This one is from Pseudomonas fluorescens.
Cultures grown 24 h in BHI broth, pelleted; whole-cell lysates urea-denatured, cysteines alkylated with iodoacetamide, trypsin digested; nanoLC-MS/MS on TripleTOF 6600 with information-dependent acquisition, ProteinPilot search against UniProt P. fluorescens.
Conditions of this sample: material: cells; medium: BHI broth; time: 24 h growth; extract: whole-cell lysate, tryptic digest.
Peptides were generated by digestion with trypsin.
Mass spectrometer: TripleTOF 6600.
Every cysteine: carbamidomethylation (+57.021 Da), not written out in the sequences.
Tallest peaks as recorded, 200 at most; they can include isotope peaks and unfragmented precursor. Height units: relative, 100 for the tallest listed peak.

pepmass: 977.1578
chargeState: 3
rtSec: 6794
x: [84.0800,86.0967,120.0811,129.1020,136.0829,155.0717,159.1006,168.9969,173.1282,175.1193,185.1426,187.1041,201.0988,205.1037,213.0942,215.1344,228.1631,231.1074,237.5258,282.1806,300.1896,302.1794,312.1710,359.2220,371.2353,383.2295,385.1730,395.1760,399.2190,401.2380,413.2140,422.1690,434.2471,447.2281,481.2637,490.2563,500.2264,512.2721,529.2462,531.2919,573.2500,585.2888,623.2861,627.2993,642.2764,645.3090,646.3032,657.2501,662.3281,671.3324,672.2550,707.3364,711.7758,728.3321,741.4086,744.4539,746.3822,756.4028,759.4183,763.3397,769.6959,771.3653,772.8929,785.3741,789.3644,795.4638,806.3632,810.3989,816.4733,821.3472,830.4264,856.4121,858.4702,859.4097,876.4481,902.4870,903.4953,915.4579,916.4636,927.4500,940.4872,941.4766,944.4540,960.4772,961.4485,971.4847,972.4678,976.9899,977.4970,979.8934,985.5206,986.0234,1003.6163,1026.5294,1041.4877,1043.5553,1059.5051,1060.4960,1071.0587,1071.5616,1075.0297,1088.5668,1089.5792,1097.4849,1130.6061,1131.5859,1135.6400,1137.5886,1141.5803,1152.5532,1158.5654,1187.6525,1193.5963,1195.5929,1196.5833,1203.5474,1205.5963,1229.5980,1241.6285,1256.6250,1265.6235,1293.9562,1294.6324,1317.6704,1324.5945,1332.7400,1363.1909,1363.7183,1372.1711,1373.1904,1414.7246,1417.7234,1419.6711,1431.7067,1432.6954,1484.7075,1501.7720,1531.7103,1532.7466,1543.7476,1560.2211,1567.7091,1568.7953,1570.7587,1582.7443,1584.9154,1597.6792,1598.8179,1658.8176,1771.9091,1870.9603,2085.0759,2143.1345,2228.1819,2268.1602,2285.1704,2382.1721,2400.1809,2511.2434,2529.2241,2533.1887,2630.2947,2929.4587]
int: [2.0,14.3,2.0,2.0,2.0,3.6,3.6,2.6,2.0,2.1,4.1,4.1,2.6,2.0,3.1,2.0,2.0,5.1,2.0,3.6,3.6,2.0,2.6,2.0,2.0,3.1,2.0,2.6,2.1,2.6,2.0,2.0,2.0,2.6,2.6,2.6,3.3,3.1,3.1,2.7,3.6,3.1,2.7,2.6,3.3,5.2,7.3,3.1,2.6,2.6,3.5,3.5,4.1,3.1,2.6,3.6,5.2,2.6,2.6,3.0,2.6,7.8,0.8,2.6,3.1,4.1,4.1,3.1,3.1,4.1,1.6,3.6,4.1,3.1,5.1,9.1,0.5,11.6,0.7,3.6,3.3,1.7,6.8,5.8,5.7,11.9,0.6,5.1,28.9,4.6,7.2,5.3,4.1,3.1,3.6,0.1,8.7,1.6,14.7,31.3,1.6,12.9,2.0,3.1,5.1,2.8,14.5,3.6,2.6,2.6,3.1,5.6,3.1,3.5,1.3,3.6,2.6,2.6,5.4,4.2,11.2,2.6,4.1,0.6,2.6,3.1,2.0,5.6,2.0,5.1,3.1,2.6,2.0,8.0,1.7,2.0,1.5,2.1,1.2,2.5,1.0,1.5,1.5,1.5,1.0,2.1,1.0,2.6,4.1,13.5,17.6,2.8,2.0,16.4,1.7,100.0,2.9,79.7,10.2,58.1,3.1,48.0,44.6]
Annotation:
mz,ion
86.0967,imm L/I
175.1193,y1
187.1041,b2
282.1806,b3-H2O
300.1896,b3
383.2295,b4-H2O
401.2380,b4
512.2721,b5-H2O
627.2993,b6-H2O
645.3090,b6
707.3364,y13-H2O++
746.3822,y7
771.3653,b8-H2O
772.8929,y14++
789.3644,b8
902.4870,y8
903.4953,y8 M+1
971.4847,prec-NH3+++
985.5206,y18++
986.0234,y18++ M+1
1041.4877,b11-H2O
1059.5051,b11
1071.0587,y20++
1071.5616,y20++ M+1
1130.6061,y10
1158.5654,b12
1256.6250,b24++
1363.1909,y26-H2O++
1372.1711,y26++
1431.7067,y13
1658.8176,y15
1771.9091,y16
1870.9603,y17
2228.1819,y21
2268.1602,y22-NH3
2285.1704,y22
2382.1721,y23-H2O
2400.1809,y23
2511.2434,y24-H2O
2529.2241,y24
2630.2947,y25
2929.4587,prec
Top candidate: VSLTEDGSGNVVLNLGEDLDRAWASVGR, very strong
Mods: none
Elemental formula: C124H201N37O45
Calculated monoisotopic mass: 2928.4577 Da
Mass error: -2.1 ppm
Explained intensity: 59%
Backbone bonds with an ion: 18 of 27
Precursor neutral mass: 2928.452 Da
Order taken from the database: V1-S2, G9-N10, G16-D18, L19-D20, A22-A24, S25-G27